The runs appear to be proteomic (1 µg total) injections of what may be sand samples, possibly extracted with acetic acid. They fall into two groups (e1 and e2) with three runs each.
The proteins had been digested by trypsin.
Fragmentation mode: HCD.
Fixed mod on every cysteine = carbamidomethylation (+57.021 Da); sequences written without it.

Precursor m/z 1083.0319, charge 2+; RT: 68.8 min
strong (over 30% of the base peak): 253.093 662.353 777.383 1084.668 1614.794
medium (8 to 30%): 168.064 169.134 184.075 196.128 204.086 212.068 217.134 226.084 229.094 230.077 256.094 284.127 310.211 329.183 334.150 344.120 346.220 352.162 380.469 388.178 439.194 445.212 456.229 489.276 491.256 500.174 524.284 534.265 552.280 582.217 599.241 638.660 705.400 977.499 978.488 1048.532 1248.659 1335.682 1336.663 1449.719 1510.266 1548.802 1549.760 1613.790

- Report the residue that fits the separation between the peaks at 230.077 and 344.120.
  Measured gap 114.043 versus residue mass 114.043: a match to asparagine (N).

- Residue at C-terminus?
  Lysine, i.e. K.

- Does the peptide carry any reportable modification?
  None to report.

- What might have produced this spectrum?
  DNNSSVVNSSLASIDPFAEAK - 0.90

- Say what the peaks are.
  b2-H2O (212.07), b2 (230.08), y3-H2O (329.18), b3 (344.12), int(PFAE) (445.21), b5-H2O (500.17), b6-H2O (599.24), y6 (662.35), y7 (777.38), y9 (977.50), y10 (1048.53), y12 (1248.66), y13 (1335.68), y14 (1449.72), y15 (1548.80)

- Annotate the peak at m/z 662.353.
  The ion y6 accounts for m/z 662.353: the last 6 residues (PFAEAK), charge 1+.

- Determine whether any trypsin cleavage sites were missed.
  Missed sites: 0.